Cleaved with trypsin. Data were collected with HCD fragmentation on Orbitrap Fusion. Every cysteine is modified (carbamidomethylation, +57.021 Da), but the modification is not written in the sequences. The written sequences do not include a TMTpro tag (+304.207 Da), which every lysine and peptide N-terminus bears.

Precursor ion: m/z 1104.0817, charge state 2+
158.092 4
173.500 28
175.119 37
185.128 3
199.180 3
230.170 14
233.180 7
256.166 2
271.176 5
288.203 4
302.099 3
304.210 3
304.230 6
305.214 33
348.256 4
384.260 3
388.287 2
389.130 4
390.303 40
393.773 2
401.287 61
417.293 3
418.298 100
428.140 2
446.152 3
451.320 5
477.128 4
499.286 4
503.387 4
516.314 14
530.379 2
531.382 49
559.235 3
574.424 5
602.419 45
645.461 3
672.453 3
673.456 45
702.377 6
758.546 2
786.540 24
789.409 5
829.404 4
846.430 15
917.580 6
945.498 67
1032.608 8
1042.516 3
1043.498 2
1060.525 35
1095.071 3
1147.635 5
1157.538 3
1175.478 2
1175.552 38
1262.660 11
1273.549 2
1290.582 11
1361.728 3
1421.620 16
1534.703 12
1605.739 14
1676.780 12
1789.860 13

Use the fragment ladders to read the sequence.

The precursor, m/z 1104.0817 with charge state 2+, has neutral mass 2206.149 Da.

y series, C-terminal end first, starting from the mass of water plus a proton (19.018):
y1 175.119: +156.101 = R
y2 288.203: +113.084 = L/I
y3 401.287: +113.084 = L/I
y4 516.314: +115.027 = D
y ion 702.377: +186.063 = a gap, perhaps W, or A + D, or E + G
y ion 789.409: +87.032 = S
y ion 846.430: +57.021 = G
y ion 945.498: +99.068 = V
y ion 1060.525: +115.027 = D
y ion 1175.552: +115.027 = D
y ion 1290.582: +115.030 = D
y ion 1421.620: +131.038 = M
y ion 1534.703: +113.083 = L/I
y ion 1605.739: +71.036 = A
y ion 1676.780: +71.041 = A
y ion 1789.860: +113.080 = L/I
From the last y ion to the whole peptide (MH+): 417.30 = L/I with the terminal +304.21

b series, reading in from the N-terminus, initial value a proton (1.007):
b1 418.298: +417.291 = L/I with the terminal +304.21
b2 531.382: +113.084 = L/I
b3 602.419: +71.037 = A
b4 673.456: +71.037 = A
b5 786.540: +113.084 = L/I
b6 917.580: +131.040 = M
b7 1032.608: +115.028 = D
b8 1147.635: +115.027 = D
b9 1262.660: +115.025 = D
b10 1361.728: +99.068 = V

What the steps support is LLAALMDDDVGS<gap 186.063>DLLR; they leave the rest open. Mass does not tell L from I, so L stands for either.

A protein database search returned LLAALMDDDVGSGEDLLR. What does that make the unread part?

186.063 Da is GE, whose residues add up to 186.064.
Whole peptide: calculated 2206.148 Da, measured 2206.149.

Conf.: near certain, 99%
Fragment assignments: 158.092 is y1-NH3; 175.119 is y1; 185.128 is int(LA); 256.166 is int(LAA); 271.176 is y2-NH3; 288.203 is y2; 302.099 is int(GED); 305.214 is cleaved tag; 384.260 is y3-NH3; 389.130 is int(SGED); 390.303 is a1; 401.287 is y3; 418.298 is b1; 477.128 is int(MDDD); 499.286 is y4-NH3; 503.387 is a2; 516.314 is y4; 531.382 is b2; 574.424 is a3; 602.419 is b3; 645.461 is a4; 673.456 is b4; 702.377 is y6; 758.546 is a5; 786.540 is b5; 789.409 is y7; 829.404 is y8-NH3; 846.430 is y8; 917.580 is b6; 945.498 is y9; 1032.608 is b7; 1042.516 is y10-H2O; 1043.498 is y10-NH3; 1060.525 is y10; 1095.071 is parent-H2O++; 1147.635 is b8; 1157.538 is y11-H2O; 1175.552 is y11; 1262.660 is b9; 1273.549 is y12-NH3; 1290.582 is y12; 1361.728 is b10; 1421.620 is y13; 1534.703 is y14; 1605.739 is y15; 1676.780 is y16; 1789.860 is y17